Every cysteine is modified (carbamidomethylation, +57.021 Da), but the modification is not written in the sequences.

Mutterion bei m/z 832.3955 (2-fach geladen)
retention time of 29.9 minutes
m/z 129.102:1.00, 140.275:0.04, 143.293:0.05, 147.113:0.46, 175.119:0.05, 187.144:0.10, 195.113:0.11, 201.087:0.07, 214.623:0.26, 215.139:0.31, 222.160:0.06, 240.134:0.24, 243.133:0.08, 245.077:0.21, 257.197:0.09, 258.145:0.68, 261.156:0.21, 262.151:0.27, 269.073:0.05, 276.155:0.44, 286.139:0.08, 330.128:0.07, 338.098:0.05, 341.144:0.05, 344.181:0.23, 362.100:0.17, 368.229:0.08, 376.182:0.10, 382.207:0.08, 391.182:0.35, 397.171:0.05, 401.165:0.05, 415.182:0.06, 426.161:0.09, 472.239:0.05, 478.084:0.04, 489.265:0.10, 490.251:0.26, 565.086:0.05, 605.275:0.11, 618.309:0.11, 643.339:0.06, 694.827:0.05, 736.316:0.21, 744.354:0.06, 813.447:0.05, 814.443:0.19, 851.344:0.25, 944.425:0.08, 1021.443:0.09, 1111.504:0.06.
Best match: KKEEQGIDMDVDEK
Estimated confidence: confident, 98%
Elemental formula: C68H114N18O28S | Monoisotopic mass: 1662.7771 Da | Share of listed intensity explained: 59% | Backbone bonds with an ion: 9 of 13 | Neutral mass: 1662.776 Da | Residues whose order the peaks leave open: E3-Q5, G6-I7
Peak labels: y1-18 at 129.10, y1 at 147.11, int. DE at 245.08, b2 at 257.20, y2-18 at 258.15, y2 at 276.16, int. GID at 286.14, int. DVD at 330.13, int. DMD at 362.10, b3-18 at 368.23, y3 at 391.18, y4-18 at 472.24, y4 at 490.25, y5 at 605.28, b5 at 643.34, b12^2 at 694.83, y6 at 736.32, b7 at 813.45, y7 at 851.34, y9 at 1021.44

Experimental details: Organism(s): Saccharomyces cerevisiae. Conditions of this sample: medium: YPD. Digestion: trypsin. MS instrument: Q Exactive HF.